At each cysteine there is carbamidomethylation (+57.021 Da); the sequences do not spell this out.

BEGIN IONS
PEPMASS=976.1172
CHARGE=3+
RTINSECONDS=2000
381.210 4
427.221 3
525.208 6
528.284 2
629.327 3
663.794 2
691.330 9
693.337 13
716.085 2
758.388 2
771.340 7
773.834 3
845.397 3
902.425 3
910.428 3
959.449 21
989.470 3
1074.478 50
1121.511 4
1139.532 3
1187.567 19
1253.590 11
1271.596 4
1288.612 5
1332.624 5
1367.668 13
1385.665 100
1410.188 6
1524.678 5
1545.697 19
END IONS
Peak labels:
m/z 381.210: y_3
m/z 528.284: y_4
m/z 629.327: y_5
m/z 845.397: y_7
m/z 902.425: y_8
m/z 959.449: y_9
m/z 1074.478: y_10
m/z 1187.567: y_11
m/z 1288.612: y_12
m/z 1385.665: y_13
m/z 693.337: y_13(2+)
m/z 1545.697: y_14
m/z 525.208: b_4
m/z 910.428: b_8
m/z 1139.532: b_11
m/z 1253.590: b_12
m/z 691.330: b_13(2+)
m/z 771.340: b_14(2+)
m/z 1271.596: y_12-NH3
m/z 1367.668: y_13-H2O
m/z 1121.511: b_11-H2O
m/z 427.221: internal PTID
Likeliest peptide: TYMEVKGTGTANQCPTIDGGSETFSFK
Chance of being right: 99%
PTMs: only the fixed ones; Molecular formula: C125H192N32O45S2; Precursor mass error: +4.7 ppm; Matched intensity: 92%; Bonds covered: 15 of 26; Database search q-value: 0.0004; Measured neutral mass: 2925.330 Da

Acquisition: The sample was prepared from Arabidopsis thaliana. Sample details: strain: Col-0; time: 2.5 weeks growth; medium: soil, 16 hour photoperiod. Digest: trypsin. What were the spectra measured on? Q Exactive.